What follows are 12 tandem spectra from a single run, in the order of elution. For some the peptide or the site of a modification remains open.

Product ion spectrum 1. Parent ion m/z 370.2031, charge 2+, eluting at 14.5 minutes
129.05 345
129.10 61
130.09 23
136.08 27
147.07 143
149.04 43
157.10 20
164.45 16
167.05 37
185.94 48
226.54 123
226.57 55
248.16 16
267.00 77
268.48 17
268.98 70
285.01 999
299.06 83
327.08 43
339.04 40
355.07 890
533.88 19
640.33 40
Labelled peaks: 248.16 y2 +TK, 640.33 y6, 157.10 b2 +VG, 130.09 y1-NH3, 129.10 a2, 136.08 immonium Y
First choice: VGYTATK (confidence 90%)

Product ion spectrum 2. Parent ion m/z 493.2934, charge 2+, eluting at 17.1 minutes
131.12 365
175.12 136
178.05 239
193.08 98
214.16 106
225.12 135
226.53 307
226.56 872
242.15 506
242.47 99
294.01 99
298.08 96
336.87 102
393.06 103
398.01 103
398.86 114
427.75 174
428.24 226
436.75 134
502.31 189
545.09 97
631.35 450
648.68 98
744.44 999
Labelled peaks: 175.12 y1 +R, 502.31 y4 +AQK, 631.35 y5 +E, 744.44 y6 +L, 436.75 y7++ +Q, 242.15 b2 +LQ, 427.75 y7-H2O++, 428.24 y7-NH3++, 225.12 b2-NH3, 214.16 a2
First choice: LQLEAQKR (confidence 99%)

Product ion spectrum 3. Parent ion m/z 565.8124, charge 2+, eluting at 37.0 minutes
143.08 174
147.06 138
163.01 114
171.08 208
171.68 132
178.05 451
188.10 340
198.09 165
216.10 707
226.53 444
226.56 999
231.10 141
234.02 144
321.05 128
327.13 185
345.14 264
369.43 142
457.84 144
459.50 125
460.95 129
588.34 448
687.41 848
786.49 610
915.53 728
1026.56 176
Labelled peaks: 588.34 y5, 687.41 y6 +V, 786.49 y7 +V, 915.53 y8 +E, 216.10 b2 +NT, 345.14 b3 +E, 198.09 b2-H2O, 327.13 b3-H2O, 188.10 a2, 231.10 internal TE
First choice: NTEVVNSVIR (confidence 90%)

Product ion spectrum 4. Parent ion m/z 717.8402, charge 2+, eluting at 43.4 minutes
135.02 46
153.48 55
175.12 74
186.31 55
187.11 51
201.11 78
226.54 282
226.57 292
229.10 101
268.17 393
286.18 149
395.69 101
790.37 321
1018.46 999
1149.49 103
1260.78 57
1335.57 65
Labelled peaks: 175.12 y1 +R, 790.37 y7, 395.69 y7++, 1018.46 y9 +PM, 187.11 b2 +VS, 286.18 b3 +V, 268.17 b3-H2O, 201.11 internal MP-CO, 229.10 internal MP
First choice: VSVMPMPNSSTER (confidence 90%)

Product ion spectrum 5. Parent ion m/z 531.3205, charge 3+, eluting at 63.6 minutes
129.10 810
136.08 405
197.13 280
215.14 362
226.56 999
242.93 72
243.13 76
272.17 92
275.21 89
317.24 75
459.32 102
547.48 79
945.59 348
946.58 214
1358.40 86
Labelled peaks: 275.21 y2 +KK, 459.32 y4 +AI, 945.59 y8, 243.13 b2 +EI, 129.10 y1-H2O, 215.14 a2, 136.08 immonium Y
First choice: EIYLKPFEIAIKK (confidence 90%)

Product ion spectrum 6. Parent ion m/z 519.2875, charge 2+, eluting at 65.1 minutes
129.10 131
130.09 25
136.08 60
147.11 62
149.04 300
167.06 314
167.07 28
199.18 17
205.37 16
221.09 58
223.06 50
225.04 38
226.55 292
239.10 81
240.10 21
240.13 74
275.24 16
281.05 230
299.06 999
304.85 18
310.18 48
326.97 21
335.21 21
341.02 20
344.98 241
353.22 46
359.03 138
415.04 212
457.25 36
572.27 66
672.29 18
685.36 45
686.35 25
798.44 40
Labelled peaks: 147.11 y1 +K, 310.18 y2 +Y, 457.25 y3 +F, 572.27 y4 +D, 685.36 y5 +I, 798.44 y6 +L, 240.13 b2 +(pyro)-QK, 353.22 b3 +L, 129.10 y1-H2O, 130.09 y1-NH3, 335.21 b3-H2O, 136.08 immonium Y
First choice: (pyro)-QKLIDFYK (confidence 90%)

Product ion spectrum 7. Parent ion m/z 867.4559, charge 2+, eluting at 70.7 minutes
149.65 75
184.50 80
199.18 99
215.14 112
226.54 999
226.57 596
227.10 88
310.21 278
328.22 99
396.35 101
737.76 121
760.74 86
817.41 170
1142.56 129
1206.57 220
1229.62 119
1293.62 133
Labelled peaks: 817.41 y7, 1206.57 y10 +PEY, 215.14 b2 +LT, 328.22 b3 +I, 1142.56 y10-CH4SO, 310.21 b3-H2O
First choice: LTIISPEYPEPM(ox)ISK (confidence 90%)

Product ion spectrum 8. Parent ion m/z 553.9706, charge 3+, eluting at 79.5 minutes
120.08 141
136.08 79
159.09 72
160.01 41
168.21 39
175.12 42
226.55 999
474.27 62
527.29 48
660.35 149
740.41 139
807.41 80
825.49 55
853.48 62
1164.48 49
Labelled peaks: 175.12 y1 +R, 474.27 y4 +ALD, 660.35 y5 +W, 807.41 y6 +F, 527.29 b5, 740.41 b7 +VN, 853.48 b8 +L, 825.49 a8, 120.08 immonium F, 159.09 immonium W
First choice: TRPTAVNLFWALDR (confidence 90%)

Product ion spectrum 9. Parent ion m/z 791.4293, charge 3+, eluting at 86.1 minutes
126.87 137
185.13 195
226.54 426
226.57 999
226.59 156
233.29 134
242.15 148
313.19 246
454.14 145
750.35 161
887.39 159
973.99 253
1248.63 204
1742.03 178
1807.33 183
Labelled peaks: 750.35 y7, 185.13 b2 +LA, 242.15 b3 +G, 313.19 b4 +A
First choice: LAGAILLTSQGVTFLHGGQDFAR (confidence 90%)

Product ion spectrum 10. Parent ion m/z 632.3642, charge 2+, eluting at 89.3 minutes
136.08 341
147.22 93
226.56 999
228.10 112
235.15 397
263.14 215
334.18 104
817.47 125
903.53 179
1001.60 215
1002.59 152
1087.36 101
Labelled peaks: 817.47 y7, 1001.60 y9 +AI, 263.14 b2 +VY, 334.18 b3 +A, 235.15 a2, 136.08 immonium Y
First choice: VYAIDSLLELK (confidence 90%)

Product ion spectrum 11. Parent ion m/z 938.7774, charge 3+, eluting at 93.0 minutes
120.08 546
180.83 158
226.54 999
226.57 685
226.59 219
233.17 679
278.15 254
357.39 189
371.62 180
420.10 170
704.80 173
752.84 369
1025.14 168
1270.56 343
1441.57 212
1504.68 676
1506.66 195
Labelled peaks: 278.15 y2 +MK, 1270.56 y11, 1504.68 y13 +PH, 752.84 y13++, 233.17 a2, 120.08 immonium F
First choice: FLQM(ox)FGDTALGIPHSDFENALSEMK (confidence 60%)

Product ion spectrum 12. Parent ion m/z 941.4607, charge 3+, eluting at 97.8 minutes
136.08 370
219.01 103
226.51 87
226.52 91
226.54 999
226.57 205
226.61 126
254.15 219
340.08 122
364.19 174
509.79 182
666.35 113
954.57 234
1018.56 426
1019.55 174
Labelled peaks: 666.35 y6, 1018.56 y10, 509.79 y10++, 364.19 b3 +SLY, 954.57 y10-CH4SO, 254.15 internal PGV, 136.08 immonium Y
First choice: SLYYAIGVDVDQDYMAPGVVLTSAM(ox)K (confidence 60%)

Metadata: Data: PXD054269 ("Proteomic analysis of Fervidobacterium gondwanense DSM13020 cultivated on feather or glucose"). Taxonomy: Fervidobacterium gondwanense DSM 13020. Sample details: strain: DSM 13020; genome: CP126501. Digestion was done with trypsin. Analysis was carried out on Orbitrap Exploris 480.